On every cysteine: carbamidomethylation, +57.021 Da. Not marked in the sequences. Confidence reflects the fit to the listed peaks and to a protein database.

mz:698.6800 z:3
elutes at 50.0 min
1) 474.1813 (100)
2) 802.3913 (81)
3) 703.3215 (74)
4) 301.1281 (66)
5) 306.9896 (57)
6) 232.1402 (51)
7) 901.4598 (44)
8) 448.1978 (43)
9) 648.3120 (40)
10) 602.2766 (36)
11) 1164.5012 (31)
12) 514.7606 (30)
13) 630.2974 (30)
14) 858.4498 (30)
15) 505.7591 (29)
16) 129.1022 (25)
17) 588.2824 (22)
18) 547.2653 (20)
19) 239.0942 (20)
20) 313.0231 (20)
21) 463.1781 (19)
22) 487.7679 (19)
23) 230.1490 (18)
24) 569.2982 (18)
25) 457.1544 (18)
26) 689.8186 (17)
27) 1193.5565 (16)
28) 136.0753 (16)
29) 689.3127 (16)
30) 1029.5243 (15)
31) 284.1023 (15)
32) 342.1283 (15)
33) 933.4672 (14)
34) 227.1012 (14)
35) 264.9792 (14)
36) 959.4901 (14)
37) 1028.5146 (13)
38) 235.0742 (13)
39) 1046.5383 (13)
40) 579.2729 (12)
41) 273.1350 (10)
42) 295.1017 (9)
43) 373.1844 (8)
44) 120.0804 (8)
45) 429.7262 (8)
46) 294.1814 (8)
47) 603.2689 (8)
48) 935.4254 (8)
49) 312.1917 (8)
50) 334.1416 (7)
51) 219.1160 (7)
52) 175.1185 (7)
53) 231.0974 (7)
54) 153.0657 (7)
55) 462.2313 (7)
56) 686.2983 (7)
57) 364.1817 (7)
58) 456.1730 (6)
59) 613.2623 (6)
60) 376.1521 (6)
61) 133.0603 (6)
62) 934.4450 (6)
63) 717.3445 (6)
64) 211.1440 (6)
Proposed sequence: YHFVTPLTSM[+15.9949]VVTKPEDN (very strong)
Mods: oxidation on M10
Mass error: +2.0 ppm
Neutral mass: 2093.018 Da
Residues the ladder does not order: Y1-H2, P15-D17
Interpreted peaks:
120.0804: imm(F)
133.0603: y1
136.0753: imm(Y)
211.1440: int. PL
227.1012: int. PE
230.1490: int. TK
235.0742: int. SM[+15.9949]
273.1350: a2
294.1814: int. TPL-H2O
301.1281: b2
312.1917: int. TPL
334.1416: int. SM[+15.9949]V
342.1283: int. PED
364.1817: b6-H2O^2+
373.1844: b6^2+
429.7262: b7^2+
448.1978: b3
456.1730: y4-H2O
457.1544: y4-NH3
474.1813: y4
514.7606: b9-H2O^2+
547.2653: b4
588.2824: b10-H2O^2+
602.2766: y5
630.2974: b5-H2O
648.3120: b5
686.2983: y6-NH3
703.3215: y6
802.3913: y7
858.4498: b7
901.4598: y8
959.4901: b8
1028.5146: b9-H2O
1029.5243: b9-H2O isotope
1046.5383: b9
1193.5565: b10

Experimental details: Species sampled: Homo sapiens. MS2 fragmentation method: HCD.